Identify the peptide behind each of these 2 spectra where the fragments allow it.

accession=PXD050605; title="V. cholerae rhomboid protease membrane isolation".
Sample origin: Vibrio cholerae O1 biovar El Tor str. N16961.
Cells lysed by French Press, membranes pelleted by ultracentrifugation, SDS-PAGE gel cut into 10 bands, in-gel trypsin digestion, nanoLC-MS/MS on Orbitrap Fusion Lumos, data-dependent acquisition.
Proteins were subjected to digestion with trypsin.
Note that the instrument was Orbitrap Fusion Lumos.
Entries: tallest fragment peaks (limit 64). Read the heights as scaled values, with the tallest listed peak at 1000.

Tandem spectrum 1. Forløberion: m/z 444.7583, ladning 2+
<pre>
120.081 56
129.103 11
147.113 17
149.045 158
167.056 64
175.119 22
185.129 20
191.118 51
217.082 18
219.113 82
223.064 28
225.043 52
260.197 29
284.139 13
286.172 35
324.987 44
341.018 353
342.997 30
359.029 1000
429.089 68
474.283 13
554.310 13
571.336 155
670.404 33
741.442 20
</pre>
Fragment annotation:
imm F	120.081
y1	175.119
a2	191.118
b2	219.113
y4++	286.172
y3	474.283
y4-NH3	554.310
y4	571.336
y5	670.404
y6	741.442
Best candidate: FAVPWLR - uncertain; FAVPWIR - uncertain
I/L variants: identical fragment masses.

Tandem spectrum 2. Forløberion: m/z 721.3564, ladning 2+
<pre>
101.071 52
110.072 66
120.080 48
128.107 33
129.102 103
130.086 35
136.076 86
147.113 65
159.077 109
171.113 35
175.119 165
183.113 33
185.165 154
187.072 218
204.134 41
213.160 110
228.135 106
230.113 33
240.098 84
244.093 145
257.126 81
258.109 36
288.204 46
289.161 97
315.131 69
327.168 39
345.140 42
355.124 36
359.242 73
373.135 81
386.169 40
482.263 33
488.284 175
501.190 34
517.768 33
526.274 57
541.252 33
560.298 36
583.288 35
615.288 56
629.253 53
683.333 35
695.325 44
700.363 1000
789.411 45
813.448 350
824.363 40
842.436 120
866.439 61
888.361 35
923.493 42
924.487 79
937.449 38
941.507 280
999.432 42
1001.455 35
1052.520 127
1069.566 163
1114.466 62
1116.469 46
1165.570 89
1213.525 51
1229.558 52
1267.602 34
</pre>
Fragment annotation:
imm Q	101.071
a2	159.077
y1	175.119
b2	187.072
internal EQ-CO	230.113
internal EQ-H2O	240.098
b3	244.093
internal QQ	257.126
internal EQ	258.109
y2	288.204
internal GEQ	315.131
a4	345.140
b4-H2O	355.124
y3	359.242
b4	373.135
internal EQQ	386.169
y4	488.284
b5	501.190
b6	629.253
y6-NH3	683.333
y6	700.363
y7	813.448
y8-H2O	923.493
y8-NH3	924.487
y8	941.507
y9	1069.566
Best candidate: DAGEQQLPDEALR - probable
Mods: none
Elemental formula: C59H96N18O24
Precursor error: +9.5 ppm
Stretches of unproven order: D1-A2, P8-D9
Likely also present: LVLDLEM[+15.9949]AHDNR, charge 2, m/z 721.36; its peaks: b2 213.160, y2 289.161, y4 541.252, y7 888.361, y8 1001.455, y9 1116.469, y10 1229.558, b11 1267.602